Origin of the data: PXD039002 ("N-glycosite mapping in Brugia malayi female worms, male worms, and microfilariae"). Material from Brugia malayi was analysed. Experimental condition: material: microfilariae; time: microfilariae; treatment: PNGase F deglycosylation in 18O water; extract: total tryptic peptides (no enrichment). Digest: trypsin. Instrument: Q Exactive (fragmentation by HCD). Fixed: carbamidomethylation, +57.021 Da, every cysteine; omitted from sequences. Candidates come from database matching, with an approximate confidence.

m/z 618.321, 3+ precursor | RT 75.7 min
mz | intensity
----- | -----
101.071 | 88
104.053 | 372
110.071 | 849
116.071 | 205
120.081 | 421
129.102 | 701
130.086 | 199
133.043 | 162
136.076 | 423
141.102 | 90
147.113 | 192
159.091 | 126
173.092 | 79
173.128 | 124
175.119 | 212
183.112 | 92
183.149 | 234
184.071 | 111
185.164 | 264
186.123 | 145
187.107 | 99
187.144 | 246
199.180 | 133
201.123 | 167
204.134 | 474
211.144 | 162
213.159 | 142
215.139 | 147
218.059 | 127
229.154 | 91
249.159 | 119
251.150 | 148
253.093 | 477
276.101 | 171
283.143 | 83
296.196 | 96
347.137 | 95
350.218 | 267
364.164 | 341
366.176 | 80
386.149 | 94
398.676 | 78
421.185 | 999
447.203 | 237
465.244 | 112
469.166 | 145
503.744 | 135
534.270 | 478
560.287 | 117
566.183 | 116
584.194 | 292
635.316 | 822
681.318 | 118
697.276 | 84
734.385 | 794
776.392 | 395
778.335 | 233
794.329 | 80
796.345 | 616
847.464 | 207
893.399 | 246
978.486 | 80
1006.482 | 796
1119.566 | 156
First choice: VLHDTDDPLIVTLGCGK
Est. probability: 0.99
PTMs: only the fixed ones
Molecular formula: C80H133N21O27S
Monoisotopic mass: 1851.9400 Da
Intensity explained: 76%
Backbone bonds with an ion: 14 of 16
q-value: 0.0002
Marked peaks:
y4 421.19
imm H 110.07
y6 635.32
b9 1006.48
y7 734.39
y1-H2O 129.10
b7 796.35
y5 534.27
int HD 253.09
y2 204.13
y3 364.16
b3 350.22
a2 185.16
b8 893.40
int TL-CO 187.14
b8++ 447.20
int PL-CO 183.15
b7-H2O 778.34
y8 847.46
y1-NH3 130.09
y1 147.11
int VT 201.12
int PL 211.14
imm C(cam) 133.04
b10 1119.57
int LH 251.15
int TL 215.14
y2-H2O 186.12
int HDTD 469.17
b2 213.16
b9++ 503.74
int GC 218.06
int VT-CO 173.13
b6 681.32
b10++ 560.29
b4 465.24
y2-NH3 187.11
y3-NH3 347.14
int VT-H2O 183.11
int LHD 366.18
a9 978.49
b7++ 398.68